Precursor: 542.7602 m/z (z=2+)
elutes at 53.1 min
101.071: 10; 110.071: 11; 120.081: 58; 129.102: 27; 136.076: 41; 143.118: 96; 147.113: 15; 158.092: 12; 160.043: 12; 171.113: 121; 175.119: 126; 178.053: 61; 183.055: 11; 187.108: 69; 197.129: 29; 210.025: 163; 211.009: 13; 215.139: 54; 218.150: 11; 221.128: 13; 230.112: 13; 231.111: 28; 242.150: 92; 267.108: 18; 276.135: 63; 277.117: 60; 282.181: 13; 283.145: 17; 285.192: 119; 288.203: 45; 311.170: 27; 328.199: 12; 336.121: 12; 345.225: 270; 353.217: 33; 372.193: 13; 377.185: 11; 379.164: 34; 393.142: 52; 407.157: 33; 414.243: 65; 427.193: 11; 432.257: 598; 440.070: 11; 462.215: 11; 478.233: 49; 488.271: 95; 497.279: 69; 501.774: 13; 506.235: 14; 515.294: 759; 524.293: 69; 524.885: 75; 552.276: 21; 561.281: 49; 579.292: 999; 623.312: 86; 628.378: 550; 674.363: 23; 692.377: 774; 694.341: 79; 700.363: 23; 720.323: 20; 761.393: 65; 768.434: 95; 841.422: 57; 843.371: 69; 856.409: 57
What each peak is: 175.119 = y1 +R, 288.203 = y2 +I, 345.225 = y3 +G, 432.257 = y4 +S, 579.292 = y5 +M[+15.9949], 692.377 = y6 +L, 843.371 = y7 +C[+47.9847], 171.113 = b2 +VA, 242.150 = b3 +A, 393.142 = b4 +C[+47.9847], 158.092 = y1-NH3, 328.199 = y3-NH3, 414.243 = y4-H2O, 515.294 = y5-CH4SO, 561.281 = y5-H2O, 628.378 = y6-CH4SO, 674.363 = y6-H2O, 143.118 = a2, 336.121 = AC[+47.9847]L internal, 407.157 = AAC[+47.9847]L internal
Candidate: VAAC[+47.9847]LM[+15.9949]SGIR
Reliability: good
PTMs: trioxidation on C4 and oxidation on M6
Molecular formula: C42H77N13O16S2
Calculated monoisotopic mass: 1083.5053 Da
Mass error: +0.5 ppm
Intensity explained: 71%
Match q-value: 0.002
Organism: Chlamydomonas reinhardtii
Order taken from the database: V1-A2

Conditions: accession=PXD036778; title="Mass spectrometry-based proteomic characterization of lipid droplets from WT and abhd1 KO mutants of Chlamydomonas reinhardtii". In terms of species, the sample is from Chlamydomonas reinhardtii. Conditions of this sample: material: isolated lipid droplets; treatment: nitrogen starvation; genotype: abhd1-1 knockout. Digestion: trypsin. Instrument used: Q Exactive HF.